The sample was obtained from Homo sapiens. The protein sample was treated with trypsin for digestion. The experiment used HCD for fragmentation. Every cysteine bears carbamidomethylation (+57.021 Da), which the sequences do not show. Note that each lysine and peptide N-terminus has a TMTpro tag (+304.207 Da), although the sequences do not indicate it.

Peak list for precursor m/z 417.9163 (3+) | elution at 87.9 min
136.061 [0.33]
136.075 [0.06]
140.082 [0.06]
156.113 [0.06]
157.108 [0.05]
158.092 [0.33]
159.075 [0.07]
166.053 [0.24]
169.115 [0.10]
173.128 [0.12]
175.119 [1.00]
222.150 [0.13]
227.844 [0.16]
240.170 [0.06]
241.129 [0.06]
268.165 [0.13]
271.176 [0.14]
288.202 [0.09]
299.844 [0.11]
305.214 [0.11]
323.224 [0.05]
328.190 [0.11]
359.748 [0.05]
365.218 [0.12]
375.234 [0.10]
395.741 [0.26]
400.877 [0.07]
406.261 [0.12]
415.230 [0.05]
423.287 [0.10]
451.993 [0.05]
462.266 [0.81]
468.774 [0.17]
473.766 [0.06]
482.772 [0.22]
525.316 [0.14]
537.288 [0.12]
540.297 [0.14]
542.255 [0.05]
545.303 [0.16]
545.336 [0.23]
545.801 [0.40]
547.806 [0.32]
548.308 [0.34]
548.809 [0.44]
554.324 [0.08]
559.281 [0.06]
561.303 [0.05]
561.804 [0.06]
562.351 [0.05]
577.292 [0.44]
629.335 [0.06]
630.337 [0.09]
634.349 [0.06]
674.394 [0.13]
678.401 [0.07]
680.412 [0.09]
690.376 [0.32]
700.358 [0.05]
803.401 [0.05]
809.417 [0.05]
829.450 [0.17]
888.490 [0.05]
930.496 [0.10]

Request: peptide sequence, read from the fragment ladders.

Precursor record: m/z 417.9163 | charge 3+ | neutral mass 1250.727 Da.

With water plus a proton (19.018) as the starting point, the y ladder from the C-terminus reads:
y1 175.119: +156.101 = R
y2 288.202: +113.083 = L/I
y3 375.234: +87.032 = S
y4 462.266: +87.032 = S
y5 577.292: +115.026 = D
y6 690.376: +113.084 = L/I
Whole peptide (MH+) minus the last y ion: 561.36 = maybe R + T, after taking off the terminal +304.21; order not shown

That gives <gap 561.36>LDSSLR; these steps do not settle the rest. L stands for leucine or isoleucine, which have the same mass.

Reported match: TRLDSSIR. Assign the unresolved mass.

561.36: [+304.2071]-TR, 561.356 by calculation
Calculated mass 1250.727 Da; observed 1250.727 Da.

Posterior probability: 99%
Marked peaks:
- y1-H2O, 157.11
- y1-NH3, 158.09
- y1, 175.12
- y2-NH3, 271.18
- y2, 288.20
- intact tag, 305.21
- y3, 375.23
- b4^2, 395.74
- b1, 406.26
- y7-NH3^2, 415.23
- y4, 462.27
- b6-H2O^2, 473.77
- b6^2, 482.77
- b2-NH3, 545.34
- y5-H2O, 559.28
- y5, 577.29
- y6, 690.38
- y7-NH3, 829.45